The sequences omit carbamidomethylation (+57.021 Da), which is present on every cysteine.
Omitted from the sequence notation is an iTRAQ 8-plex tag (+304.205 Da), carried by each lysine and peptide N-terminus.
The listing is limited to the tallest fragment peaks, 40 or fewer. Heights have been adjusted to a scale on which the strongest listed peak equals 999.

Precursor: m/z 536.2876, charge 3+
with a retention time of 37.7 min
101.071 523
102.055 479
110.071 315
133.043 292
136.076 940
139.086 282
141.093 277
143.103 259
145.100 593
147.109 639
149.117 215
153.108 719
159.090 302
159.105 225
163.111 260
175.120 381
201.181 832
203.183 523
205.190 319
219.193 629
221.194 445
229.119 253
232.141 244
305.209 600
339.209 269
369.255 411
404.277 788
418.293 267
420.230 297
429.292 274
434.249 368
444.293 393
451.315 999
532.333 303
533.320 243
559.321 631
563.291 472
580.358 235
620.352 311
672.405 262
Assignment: VQENCIDLVGR (0.99)
Molecular formula: C60[13C]7H115N20[15N]O22S; Calculated mass: 1605.8451 Da; Mass error: -2.6 ppm; Intensity explained: 25%; Backbone bonds with an ion: 7 of 10; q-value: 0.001; Neutral mass: 1605.841 Da; Stretches of unproven order: E3-C5, L8-V9
Fragment ions:
* 101.071 = Imm-Q
* 102.055 = Imm-E
* 133.043 = Imm-C(cam)
* 175.120 = y1
* 232.141 = y2
* 404.277 = b1
* 444.293 = y4
* 532.333 = b2
* 559.321 = y5
* 672.405 = y6

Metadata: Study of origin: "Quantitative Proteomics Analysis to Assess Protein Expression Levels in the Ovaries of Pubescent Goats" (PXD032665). The sample material stems from Capra hircus. Conditions of this sample: strain: Anhui white goat; material: ovary; itraq mix: prepubertal and pubertal ovaries. Protein digestion was performed with trypsin. The peptides were measured on Q Exactive HF.